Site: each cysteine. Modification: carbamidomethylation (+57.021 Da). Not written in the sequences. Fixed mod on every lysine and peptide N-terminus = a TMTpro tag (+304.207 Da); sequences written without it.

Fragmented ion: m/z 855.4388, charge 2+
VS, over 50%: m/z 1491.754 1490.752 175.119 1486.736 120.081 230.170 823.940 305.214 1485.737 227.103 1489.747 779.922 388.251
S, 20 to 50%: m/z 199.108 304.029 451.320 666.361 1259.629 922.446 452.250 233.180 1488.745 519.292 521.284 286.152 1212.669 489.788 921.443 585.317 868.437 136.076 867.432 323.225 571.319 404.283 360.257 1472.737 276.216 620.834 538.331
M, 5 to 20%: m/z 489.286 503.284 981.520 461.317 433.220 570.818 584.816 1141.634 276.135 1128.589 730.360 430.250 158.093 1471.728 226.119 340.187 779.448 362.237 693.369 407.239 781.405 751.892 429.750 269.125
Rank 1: M[Oxidation]MFLSSATAFQR [98%]
Modifications: oxidation on M1
Elemental formula: C69[13C]7H121N17[15N]2O21S2
Calculated mass: 1708.8601 Da
Precursor mass error: +1.7 ppm
Share of listed intensity explained: 25%
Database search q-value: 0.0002
Source protein: Microsomal glutathione S-transferase 1 (Mgst1, P08011)
Precursor neutral mass: 1708.863 Da
Fragment annotation: 120.081 imm. F, 158.093 y1-NH3, 175.119 y1, 286.152 y2-NH3, 305.214 whole tag, 433.220 y3-NH3, 452.250 b1, 519.292 b2-CH4SO, 521.284 y4, 666.361 b3-CH4SO, 693.369 y6, 730.360 b3, 779.448 b4-CH4SO, 867.432 y8, 868.437 y8 M+1

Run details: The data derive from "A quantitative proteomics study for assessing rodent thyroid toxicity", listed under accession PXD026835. Taxonomy: Rattus norvegicus. Digestion: trypsin. The instrument was Q Exactive HF, and the fragmentation method was HCD.